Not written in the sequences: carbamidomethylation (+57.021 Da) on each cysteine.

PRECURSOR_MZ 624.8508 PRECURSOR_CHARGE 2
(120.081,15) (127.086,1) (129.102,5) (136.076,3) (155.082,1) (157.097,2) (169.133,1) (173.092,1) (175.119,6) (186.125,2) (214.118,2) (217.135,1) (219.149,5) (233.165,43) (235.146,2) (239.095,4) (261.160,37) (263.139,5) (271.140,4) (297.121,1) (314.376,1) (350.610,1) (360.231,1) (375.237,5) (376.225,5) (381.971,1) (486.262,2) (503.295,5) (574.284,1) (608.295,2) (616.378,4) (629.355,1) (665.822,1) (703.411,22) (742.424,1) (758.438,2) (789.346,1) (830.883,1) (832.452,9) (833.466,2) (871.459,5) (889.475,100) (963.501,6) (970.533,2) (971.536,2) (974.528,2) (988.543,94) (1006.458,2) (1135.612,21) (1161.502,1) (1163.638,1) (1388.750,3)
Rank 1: IFVGESLQSLR - 99%
Modified residues: none | Elemental formula: C56H93N15O17 | Monoisotopic mass: 1247.6874 Da | Intensity explained: 84% | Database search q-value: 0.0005 | Measured neutral mass: 1247.687 Da | Residues whose order the peaks leave open: S9-L10
What each peak is: 175.12 [y1], 375.24 [y3], 503.30 [y4], 616.38 [y5], 703.41 [y6], 832.45 [y7], 889.48 [y8], 988.54 [y9], 1135.61 [y10], 261.16 [b2], 360.23 [b3], 871.46 [y8-18], 970.53 [y9-18], 233.17 [a2], 129.10 [VG-28 internal], 157.10 [VG internal], 120.08 [F immonium], 971.54 [y9-18 iso1]

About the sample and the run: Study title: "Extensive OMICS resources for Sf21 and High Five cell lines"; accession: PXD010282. The study's record names Spodoptera frugiperda and Trichoplusia ni. Experimental condition: strain: High Five; material: cells; extract: tryptic peptides, high pH reversed-phase prefractionated; method: MaxQuant Andromeda peak list, HCD FTMS. The proteins were cleaved with trypsin. Peaks come from MaxQuant's processed lists, in which most multiply charged fragments are given as 1+.